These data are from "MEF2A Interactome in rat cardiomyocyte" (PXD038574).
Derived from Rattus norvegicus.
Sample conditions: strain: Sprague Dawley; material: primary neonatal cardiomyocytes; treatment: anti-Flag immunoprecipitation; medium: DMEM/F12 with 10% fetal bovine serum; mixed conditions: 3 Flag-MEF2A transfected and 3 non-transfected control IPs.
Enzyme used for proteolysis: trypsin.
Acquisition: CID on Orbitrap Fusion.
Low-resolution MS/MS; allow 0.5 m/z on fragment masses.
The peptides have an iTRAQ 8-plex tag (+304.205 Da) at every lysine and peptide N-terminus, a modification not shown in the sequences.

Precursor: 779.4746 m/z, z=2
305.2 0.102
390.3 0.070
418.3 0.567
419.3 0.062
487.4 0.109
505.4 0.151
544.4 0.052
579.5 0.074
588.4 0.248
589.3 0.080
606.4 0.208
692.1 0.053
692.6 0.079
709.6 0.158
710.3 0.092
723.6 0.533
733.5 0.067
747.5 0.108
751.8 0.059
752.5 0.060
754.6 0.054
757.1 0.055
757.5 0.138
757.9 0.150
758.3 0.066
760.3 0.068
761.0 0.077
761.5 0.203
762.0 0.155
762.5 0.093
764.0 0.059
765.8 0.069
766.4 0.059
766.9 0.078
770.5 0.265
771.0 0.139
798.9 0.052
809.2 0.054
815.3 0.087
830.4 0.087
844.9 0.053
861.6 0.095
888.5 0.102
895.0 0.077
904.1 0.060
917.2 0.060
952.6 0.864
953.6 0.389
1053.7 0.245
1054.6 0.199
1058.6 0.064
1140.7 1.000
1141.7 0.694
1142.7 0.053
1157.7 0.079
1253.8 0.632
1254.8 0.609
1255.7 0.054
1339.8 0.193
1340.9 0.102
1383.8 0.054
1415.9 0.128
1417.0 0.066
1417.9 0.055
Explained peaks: a1 390.3; b1 418.3; b1 isotope 419.3; b2-H2O 487.4; b2 505.4; b3-H2O 588.4; b3-H2O isotope 589.3; b3 606.4; b5-NH3 757.5; prec-H2O++ 770.5; y9 952.6; y9 isotope 953.6; y10 1053.7; y10 isotope 1054.6; b8 1058.6; y11 1140.7; y11 isotope 1141.7; b9 1157.7; b10-NH3 1253.8; b10-NH3 isotope 1254.8; b11 1383.8
Possible peptides:
1. LSTPAGVQVILR, 99%
Mods: only the fixed ones; Intensity explained: 62%; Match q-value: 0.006; Protein: Large ribosomal subunit protein bL34m (Mrpl34, F7FGS0); Location: 188-199; Protein's organism: Rattus norvegicus